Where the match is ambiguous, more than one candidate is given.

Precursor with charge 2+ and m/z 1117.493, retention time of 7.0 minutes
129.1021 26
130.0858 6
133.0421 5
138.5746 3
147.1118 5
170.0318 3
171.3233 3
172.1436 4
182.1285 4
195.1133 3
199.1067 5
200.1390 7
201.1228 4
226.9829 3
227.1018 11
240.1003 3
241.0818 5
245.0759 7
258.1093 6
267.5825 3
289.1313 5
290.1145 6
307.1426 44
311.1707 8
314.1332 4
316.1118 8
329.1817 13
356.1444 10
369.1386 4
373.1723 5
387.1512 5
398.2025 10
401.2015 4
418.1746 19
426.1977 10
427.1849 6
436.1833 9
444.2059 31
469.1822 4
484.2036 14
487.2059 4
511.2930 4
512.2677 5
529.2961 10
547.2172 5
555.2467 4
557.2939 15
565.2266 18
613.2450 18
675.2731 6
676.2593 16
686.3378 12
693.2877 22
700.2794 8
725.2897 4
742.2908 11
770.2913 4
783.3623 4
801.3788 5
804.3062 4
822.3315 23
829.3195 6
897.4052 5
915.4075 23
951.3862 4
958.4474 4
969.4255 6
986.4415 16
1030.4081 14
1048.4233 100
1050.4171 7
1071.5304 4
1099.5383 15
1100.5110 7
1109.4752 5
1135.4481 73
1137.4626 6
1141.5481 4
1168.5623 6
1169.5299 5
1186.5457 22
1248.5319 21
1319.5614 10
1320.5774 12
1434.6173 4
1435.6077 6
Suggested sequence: KAEDIENDALSPEEQEEC(cam)K - almost certain
Chemical formula: C90H144N24O40S
Calculated monoisotopic mass: 2232.9692 Da
Intensity explained: 85%
Cleavages seen: 17 of 18
Annotation:
129.1021,y1-H2O
130.0858,y1-NH3
133.0421,C(cam) immonium
147.1118,y1
172.1436,a2
182.1285,b2-H2O
199.1067,int(PE-CO)
200.1390,b2
201.1228,int(LS)
227.1018,int(PE)
245.0759,int(ED)
258.1093,int(EQ)
289.1313,y2-H2O
290.1145,y2-NH3
307.1426,y2
311.1707,b3-H2O
314.1332,int(SPE)
316.1118,int(AED)
329.1817,b3
356.1444,int(PEE)
369.1386,int(EEQ-H2O)
387.1512,int(EEQ)
418.1746,y3-H2O
426.1977,b4-H2O
427.1849,b4-NH3
436.1833,y3
444.2059,b4
484.2036,int(PEEQ)
487.2059,int(EDIE)
529.2961,a5
547.2172,y4-H2O
557.2939,b5
565.2266,y4
613.2450,int(PEEQE)
675.2731,y5-H2O
676.2593,y5-NH3
686.3378,b6
693.2877,y5
742.2908,int(PEEQEE)
783.3623,b7-NH3
804.3062,y6-H2O
822.3315,y6
897.4052,b8-H2O
915.4075,b8
951.3862,y7
958.4474,a9
969.4255,b9-NH3
986.4415,b9
1030.4081,y8-H2O
1048.4233,y8
1071.5304,a10
1099.5383,b10
1135.4481,y9
1168.5623,b11-H2O
1169.5299,b11-NH3
1186.5457,b11
1248.5319,y10
1319.5614,y11
1434.6173,y12

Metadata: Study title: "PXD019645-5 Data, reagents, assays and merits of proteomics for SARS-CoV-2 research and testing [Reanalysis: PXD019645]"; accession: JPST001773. Enzyme: trypsin. Spectrometer: Orbitrap Fusion Lumos.